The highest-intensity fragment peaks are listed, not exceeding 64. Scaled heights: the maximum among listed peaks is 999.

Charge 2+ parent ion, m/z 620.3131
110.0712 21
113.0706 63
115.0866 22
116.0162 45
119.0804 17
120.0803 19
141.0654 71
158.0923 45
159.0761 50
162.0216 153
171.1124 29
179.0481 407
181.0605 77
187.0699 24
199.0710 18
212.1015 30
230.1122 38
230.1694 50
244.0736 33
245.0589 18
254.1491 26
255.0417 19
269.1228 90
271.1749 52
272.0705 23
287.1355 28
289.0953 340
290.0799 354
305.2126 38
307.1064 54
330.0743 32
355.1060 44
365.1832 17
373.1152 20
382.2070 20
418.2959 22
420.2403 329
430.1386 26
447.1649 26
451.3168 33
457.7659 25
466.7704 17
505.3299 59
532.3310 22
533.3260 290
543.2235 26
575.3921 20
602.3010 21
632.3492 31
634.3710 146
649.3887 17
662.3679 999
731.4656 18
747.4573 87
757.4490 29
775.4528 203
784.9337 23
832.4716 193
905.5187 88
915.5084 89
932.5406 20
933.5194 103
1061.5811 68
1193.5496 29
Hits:
* (+304.21)-DLELGTQC(+57.02) 0.99
Modified residues: a TMTpro tag on the N-terminus and carbamidomethylation on C8
Monoisotopic mass: 1238.6137 Da
Mass error: -1.7 ppm
Share of listed intensity explained: 77%
Protein: Sodium- and chloride-dependent glycine transporter 2 (SLC6A5, Q9Y345)
Residues: 790-797
Observed mass: 1238.612 Da
Residues the ladder does not order: none
Fragment annotation:
141.0654,internal GT-H2O
159.0761,internal GT
171.1124,internal LG
179.0481,y1+
212.1015,internal TQ-H2O
230.1122,internal TQ
269.1228,internal GTQ-H2O
287.1355,internal GTQ
289.0953,y2-H2O+
290.0799,y2-NH3+
305.2126,whole tag
307.1064,y2+
420.2403,b1+
447.1649,y4-H2O+
505.3299,a2+
533.3260,b2+
634.3710,a3+
662.3679,b3+
747.4573,a4+
775.4528,b4+
832.4716,b5+
905.5187,a6+
915.5084,b6-H2O+
933.5194,b6+
1061.5811,b7+

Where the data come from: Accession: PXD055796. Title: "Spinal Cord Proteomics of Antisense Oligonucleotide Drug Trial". The material is from Homo sapiens. Experimental condition: run type: fraction series; material: spinal cord tissue; extract: high-pH reversed-phase peptide fraction; fraction: 43. Digestion: trypsin. The measurements used Orbitrap Astral as the mass spectrometer and HCD for fragmentation.